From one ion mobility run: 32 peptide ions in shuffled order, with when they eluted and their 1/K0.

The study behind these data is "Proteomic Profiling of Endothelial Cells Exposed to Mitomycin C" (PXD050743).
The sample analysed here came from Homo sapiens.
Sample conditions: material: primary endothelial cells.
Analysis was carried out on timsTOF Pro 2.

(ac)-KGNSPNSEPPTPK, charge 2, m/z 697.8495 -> 1/K0 0.990, RT 15.0 min
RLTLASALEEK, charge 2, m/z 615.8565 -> 1/K0 0.977, RT 24.0 min
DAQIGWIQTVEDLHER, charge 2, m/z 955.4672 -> 1/K0 1.210, RT 47.1 min
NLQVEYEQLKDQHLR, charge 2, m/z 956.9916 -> 1/K0 1.190, RT 24.0 min
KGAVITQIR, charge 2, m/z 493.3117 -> 1/K0 0.840, RT 11.4 min
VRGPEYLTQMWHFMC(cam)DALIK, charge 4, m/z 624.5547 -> 1/K0 0.864, RT 61.0 min
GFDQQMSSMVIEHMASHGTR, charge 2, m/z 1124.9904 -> 1/K0 1.359, RT 35.6 min
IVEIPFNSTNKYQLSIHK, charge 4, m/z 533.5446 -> 1/K0 0.834, RT 35.8 min
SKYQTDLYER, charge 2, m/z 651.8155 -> 1/K0 0.969, RT 10.8 min
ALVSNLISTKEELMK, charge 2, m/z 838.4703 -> 1/K0 1.135, RT 38.7 min
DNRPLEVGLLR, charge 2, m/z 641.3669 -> 1/K0 0.953, RT 30.9 min
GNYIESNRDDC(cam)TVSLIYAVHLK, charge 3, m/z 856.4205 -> 1/K0 1.092, RT 42.0 min
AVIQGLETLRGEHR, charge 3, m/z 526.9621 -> 1/K0 0.798, RT 21.0 min
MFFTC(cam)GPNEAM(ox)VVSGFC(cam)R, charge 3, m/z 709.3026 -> 1/K0 0.961, RT 59.9 min
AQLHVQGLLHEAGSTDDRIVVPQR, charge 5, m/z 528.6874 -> 1/K0 0.889, RT 31.5 min
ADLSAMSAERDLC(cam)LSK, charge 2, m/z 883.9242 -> 1/K0 1.174, RT 29.7 min
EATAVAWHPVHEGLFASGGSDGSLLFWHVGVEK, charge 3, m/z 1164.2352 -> 1/K0 1.331, RT 54.1 min
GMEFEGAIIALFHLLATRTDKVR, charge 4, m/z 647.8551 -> 1/K0 0.918, RT 63.1 min
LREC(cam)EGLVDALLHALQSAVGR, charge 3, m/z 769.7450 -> 1/K0 1.032, RT 63.0 min
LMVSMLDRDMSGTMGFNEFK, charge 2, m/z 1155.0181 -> 1/K0 1.368, RT 52.2 min
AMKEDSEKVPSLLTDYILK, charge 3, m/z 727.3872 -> 1/K0 0.905, RT 47.3 min
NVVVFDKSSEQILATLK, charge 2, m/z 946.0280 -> 1/K0 1.261, RT 47.1 min
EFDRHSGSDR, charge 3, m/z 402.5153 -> 1/K0 0.756, RT 4.0 min
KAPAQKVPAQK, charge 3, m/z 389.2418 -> 1/K0 0.796, RT 5.6 min
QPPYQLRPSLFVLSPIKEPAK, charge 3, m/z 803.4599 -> 1/K0 1.103, RT 48.4 min
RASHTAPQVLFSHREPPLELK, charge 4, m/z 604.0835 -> 1/K0 0.898, RT 24.9 min
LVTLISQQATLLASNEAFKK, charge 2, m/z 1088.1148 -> 1/K0 1.359, RT 48.8 min
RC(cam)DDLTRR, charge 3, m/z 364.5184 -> 1/K0 0.703, RT 5.8 min
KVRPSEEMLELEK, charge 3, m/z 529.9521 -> 1/K0 0.827, RT 17.6 min
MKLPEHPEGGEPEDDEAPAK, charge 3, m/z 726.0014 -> 1/K0 0.892, RT 13.9 min
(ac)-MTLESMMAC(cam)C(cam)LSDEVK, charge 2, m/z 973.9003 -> 1/K0 1.232, RT 61.1 min
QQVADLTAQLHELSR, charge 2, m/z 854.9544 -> 1/K0 1.127, RT 34.3 min